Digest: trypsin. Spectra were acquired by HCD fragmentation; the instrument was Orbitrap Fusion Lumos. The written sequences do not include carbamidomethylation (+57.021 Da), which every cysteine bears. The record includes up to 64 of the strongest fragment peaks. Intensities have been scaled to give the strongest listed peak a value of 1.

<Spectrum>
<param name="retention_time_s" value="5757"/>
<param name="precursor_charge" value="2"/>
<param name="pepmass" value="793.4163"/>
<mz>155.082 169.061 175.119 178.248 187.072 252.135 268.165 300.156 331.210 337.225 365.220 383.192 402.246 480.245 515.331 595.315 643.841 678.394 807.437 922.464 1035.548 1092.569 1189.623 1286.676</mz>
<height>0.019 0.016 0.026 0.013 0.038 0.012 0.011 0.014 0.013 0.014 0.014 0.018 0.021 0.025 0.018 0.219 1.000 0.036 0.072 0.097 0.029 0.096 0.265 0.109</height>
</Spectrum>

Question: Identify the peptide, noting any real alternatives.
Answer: EGLPPGIDEYLAGVR, probability 99%

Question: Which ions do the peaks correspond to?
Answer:
- 175.119: y(1)
- 331.210: y(3)
- 402.246: y(4)
- 515.331: y(5)
- 678.394: y(6)
- 807.437: y(7)
- 922.464: y(8)
- 1035.548: y(9)
- 1092.569: y(10)
- 1189.623: y(11)
- 595.315: y(11)^2+
- 1286.676: y(12)
- 643.841: y(12)^2+
- 187.072: b(2)
- 300.156: b(3)
- 169.061: b(2)-H2O
- 155.082: int PG
- 252.135: int PPG
- 268.165: int GLP
- 365.220: int GLPP
- 383.192: int PGID
- 480.245: int PPGID

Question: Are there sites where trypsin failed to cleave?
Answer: No, none.

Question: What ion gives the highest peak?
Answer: m/z 643.841 represents y(12)^2+, namely the last 12 residues (PPGIDEYLAGVR), charge 2+.

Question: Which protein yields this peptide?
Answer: Tryptophan synthase alpha chain (trpA, Q2RIU0), residues 188 to 202 (not unique: other genes encoding it, 1).

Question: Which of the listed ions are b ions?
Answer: b2 and b3.